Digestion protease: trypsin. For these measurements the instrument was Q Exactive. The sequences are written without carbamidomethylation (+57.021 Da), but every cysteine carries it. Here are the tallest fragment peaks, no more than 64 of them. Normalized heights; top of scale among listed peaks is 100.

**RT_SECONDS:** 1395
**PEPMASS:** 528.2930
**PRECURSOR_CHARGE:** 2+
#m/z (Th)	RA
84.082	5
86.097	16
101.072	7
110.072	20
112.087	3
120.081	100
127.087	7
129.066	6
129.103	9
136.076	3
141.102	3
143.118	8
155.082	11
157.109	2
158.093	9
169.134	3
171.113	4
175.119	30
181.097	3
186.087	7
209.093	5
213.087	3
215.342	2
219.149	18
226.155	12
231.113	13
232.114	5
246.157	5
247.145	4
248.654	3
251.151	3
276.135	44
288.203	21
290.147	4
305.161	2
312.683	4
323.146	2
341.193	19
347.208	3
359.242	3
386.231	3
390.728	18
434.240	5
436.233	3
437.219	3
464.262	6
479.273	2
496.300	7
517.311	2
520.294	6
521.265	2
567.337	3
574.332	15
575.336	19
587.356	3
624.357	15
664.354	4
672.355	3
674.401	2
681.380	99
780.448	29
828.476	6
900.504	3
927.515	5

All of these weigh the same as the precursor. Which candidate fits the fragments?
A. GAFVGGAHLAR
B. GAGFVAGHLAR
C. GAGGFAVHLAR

Best fit: A

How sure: 0.99
Annotated peaks: 120.081 imm F, 681.380 y7, 276.135 b3, 175.119 y1, 780.448 y8, 110.072 imm H, 341.193 y7 2+, 219.149 int. FV-CO, 390.728 y8 2+, 86.097 imm L/I, 624.357 y6, 158.093 y1-NH3, 101.072 a2, 496.300 y4, 186.087 int. GGA, 464.262 y9 2+, 129.066 b2, 246.157 y2, 927.515 y9, 664.354 y7-NH3, 312.683 y6 2+, 247.145 int. FV, 112.087 imm R-NH3, 359.242 y3, 567.337 y5, 251.151 int. HL, 157.109 y1-H2O, 323.146 int. GGAH, 479.273 y4-NH3